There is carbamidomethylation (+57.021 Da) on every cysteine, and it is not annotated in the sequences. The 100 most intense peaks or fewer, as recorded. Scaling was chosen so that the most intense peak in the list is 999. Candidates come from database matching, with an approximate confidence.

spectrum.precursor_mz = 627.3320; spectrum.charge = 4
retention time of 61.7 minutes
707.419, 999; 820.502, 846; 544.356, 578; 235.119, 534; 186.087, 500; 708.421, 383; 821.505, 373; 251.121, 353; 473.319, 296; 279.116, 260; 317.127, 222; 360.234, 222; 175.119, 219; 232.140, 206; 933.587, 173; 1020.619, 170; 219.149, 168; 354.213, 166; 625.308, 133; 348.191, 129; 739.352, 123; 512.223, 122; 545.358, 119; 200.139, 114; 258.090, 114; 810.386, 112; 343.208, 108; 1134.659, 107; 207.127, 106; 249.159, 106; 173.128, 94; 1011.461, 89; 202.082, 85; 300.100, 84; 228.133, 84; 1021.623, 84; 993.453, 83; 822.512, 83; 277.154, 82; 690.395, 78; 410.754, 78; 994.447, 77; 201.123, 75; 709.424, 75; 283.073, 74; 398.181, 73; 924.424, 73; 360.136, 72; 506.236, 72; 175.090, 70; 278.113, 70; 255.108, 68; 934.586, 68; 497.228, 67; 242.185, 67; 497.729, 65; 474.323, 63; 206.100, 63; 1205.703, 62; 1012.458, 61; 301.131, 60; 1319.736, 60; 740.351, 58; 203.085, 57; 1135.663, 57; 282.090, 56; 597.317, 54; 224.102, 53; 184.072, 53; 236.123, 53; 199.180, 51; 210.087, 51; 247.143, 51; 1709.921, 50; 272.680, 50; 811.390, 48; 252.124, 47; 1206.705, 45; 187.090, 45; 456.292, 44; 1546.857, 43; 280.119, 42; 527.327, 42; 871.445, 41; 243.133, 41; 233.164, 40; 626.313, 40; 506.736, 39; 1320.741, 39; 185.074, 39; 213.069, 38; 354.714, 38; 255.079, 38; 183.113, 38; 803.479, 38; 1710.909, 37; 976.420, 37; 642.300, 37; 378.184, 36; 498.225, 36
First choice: NAMFVPHYNLNANSIIYALKGR
Match confidence: about even
Other candidates: NAMFVPHYNLNANSILYALKGR (about even)
Observed mass: 2505.299 Da
Fragment assignments for the first candidate:
  707.419 y6
  820.502 y7
  544.356 y5
  235.119 PH internal
  186.087 b2
  708.421 y6 M+1
  821.505 y7 M+1
  251.121 MF-CO internal
  473.319 y4
  279.116 MF internal
  317.127 b3
  360.234 y3
  175.119 y1
  232.140 y2
  933.587 y8
  1020.619 y9
  219.149 FV-CO internal
  354.213 y6(2+)
  625.308 PHYNL internal
  348.191 IYA internal
  739.352 PHYNLN internal
  512.223 PHYN internal
  545.358 y5 M+1
  200.139 NL-CO internal
  343.208 y3-NH3
  1134.659 y10
  249.159 IY-CO internal
  173.128 SI-CO internal
  202.082 NS internal
  300.100 b3-NH3
  228.133 NL internal
  1021.623 y9 M+1
  822.512 y7 M+2
  277.154 IY internal
  690.395 y6-NH3
  410.754 y7(2+)
  201.123 SI internal
  709.424 y6 M+2
  398.181 PHY internal
  175.090 AM-CO internal
  278.113 YN internal
  934.586 y8 M+1
  242.185 LK internal
  474.323 y4 M+1
  1205.703 y11
  301.131 HY internal
  1319.736 y12
  740.351 PHYNLN internal M+1
  203.085 AM internal
  1135.663 y10 M+1
  184.072 NS-H2O internal
  236.123 PH internal M+1
  247.143 FV internal
  1709.921 y15
  272.680 y5(2+)
  252.124 MF-CO internal M+1
  1206.705 y11 M+1
  187.090 b2 M+1
  456.292 y4-NH3
  1546.857 y14
  280.119 MF internal M+1
  527.327 y5-NH3
  626.313 PHYNL internal M+1
  1320.741 y12 M+1
  354.714 y6(2+) M+1
  183.113 SI-H2O internal
  803.479 y7-NH3
  642.300 b6-H2O
  378.184 MFV internal

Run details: The enzyme used for digestion was trypsin. Dissociation method: HCD.